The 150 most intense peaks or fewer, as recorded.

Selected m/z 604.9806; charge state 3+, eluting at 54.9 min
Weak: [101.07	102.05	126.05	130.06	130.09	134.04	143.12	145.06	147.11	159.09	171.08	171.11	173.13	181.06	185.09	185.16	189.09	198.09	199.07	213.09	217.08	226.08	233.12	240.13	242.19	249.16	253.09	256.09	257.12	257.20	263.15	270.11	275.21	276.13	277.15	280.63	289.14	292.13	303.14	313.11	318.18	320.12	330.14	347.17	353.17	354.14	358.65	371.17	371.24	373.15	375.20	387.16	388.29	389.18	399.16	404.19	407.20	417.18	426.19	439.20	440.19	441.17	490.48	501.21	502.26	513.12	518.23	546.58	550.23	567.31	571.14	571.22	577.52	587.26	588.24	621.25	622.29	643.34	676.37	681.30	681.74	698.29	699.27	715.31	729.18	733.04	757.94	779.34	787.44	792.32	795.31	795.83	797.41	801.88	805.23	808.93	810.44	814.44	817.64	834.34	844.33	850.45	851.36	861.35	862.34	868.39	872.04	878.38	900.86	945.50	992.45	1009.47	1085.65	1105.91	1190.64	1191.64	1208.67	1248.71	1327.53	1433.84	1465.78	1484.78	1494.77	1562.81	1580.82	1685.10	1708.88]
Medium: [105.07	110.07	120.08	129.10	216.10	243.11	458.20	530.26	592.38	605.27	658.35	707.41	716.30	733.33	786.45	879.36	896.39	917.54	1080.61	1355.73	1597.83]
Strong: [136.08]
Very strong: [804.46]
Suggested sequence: SQNQFQYLPDGFLKK
Probability correct: 0.99
Other possibilities: none
Precursor error: -0.4 ppm
Intensity explained: 76%
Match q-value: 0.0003
Protein: Transforming growth factor beta activator LRRC33 (NRROS, Q3ZBI5)
Position in protein: 336-350
Organism: Bos taurus
Stretches of unproven order: S1-Q2, G11-F12
Fragment matches: immonium Q 101.07, immonium F 120.08, y1-18 129.10, y1-17 130.09, immonium Y 136.08, y1 147.11, internal PD-28 185.09, b2-18 198.09, b2-17 199.07, internal PD 213.09, b2 216.10, internal LK 242.19, internal QN 243.11, internal YL-28 249.16, y2-18 257.20, internal PDG 270.11, y2 275.21, internal QF 276.13, internal YL 277.15, internal QY 292.13, b3-17 313.11, internal GFL 318.18, internal DGF 320.12, b3 330.14, internal QNQ 371.17, y3 388.29, internal QFQ 404.19, internal PDGF 417.18, internal FQY 439.20, b4-18 440.19, b4-17 441.17, b4 458.20, internal QYLP 502.26, internal QNQF 518.23, internal PDGFL 530.26, b5-18 587.26, b5-17 588.24, y5 592.38, internal PDGFLK 658.35, y6 707.41, b6-18 715.31, b6-17 716.30, b6 733.33, y7-18 786.45, y7 804.46, a7 868.39, b7-18 878.38, b7-17 879.36, b7 896.39, y8 917.54, b8-17 992.45, b8 1009.47, y9 1080.61, y10-18 1190.64, y10-17 1191.64, y10 1208.67, y11 1355.73, y12-18 1465.78, y13-17 1580.82, y13 1597.83

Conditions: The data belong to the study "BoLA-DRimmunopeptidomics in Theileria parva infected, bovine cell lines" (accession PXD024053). Source organism: Bos taurus. No enzymatic digestion preceded the measurement of these peptides.